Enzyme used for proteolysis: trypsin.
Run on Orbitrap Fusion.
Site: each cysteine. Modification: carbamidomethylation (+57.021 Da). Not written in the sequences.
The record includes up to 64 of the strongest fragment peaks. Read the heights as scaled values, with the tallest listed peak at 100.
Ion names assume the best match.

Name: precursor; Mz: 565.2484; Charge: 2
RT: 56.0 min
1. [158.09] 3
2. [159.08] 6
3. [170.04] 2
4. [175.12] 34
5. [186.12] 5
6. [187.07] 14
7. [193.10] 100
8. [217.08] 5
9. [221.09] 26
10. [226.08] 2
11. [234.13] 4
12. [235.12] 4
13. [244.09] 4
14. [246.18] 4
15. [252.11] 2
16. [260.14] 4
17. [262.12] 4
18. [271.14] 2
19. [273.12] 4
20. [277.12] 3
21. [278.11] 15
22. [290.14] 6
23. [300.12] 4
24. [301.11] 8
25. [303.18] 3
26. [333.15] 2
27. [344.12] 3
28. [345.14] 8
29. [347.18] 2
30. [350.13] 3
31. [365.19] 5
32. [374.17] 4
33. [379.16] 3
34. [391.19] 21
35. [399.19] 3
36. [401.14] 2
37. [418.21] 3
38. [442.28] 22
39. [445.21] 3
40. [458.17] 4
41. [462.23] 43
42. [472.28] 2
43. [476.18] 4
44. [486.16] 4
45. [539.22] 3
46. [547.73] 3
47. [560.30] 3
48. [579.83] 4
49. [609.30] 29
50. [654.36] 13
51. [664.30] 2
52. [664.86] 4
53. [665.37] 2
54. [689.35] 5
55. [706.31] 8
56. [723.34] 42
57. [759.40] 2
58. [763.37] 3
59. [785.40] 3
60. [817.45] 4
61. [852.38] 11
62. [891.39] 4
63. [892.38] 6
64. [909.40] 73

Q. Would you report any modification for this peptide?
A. No, none.

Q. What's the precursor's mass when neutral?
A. 1128.482 Da, the result of (m/z minus 1.00728) times 2.

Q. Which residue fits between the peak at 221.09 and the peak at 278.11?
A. The distance between the peaks is 57.02, which fits the residue mass of glycine (G), 57.02.

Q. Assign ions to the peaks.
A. 175.12 -> y_1 +R, 290.14 -> y_2 +D, 391.19 -> y_3 +T, 462.23 -> y_4 +A, 609.30 -> y_5 +F, 723.34 -> y_6 +N, 852.38 -> y_7 +E, 909.40 -> y_8 +G, 221.09 -> b_2 +GY, 278.11 -> b_3 +G, 158.09 -> y_1-17, 273.12 -> y_2-17, 374.17 -> y_3-17, 445.21 -> y_4-17, 706.31 -> y_6-17, 891.39 -> y_8-18, 892.38 -> y_8-17, 193.10 -> a_2, 159.08 -> int GE-28, 187.07 -> int GE, 217.08 -> int TD, 226.08 -> int EN-18, 234.13 -> int NF-28, 244.09 -> int EN, 262.12 -> int NF, 301.11 -> int GEN, 333.15 -> int NFA, 350.13 -> int YGE

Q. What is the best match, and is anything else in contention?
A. GYGENFATDR (0.99)

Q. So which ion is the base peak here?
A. For m/z 193.10, the assignment is a_2: the first 2 residues (GY), charge 1+, minus CO.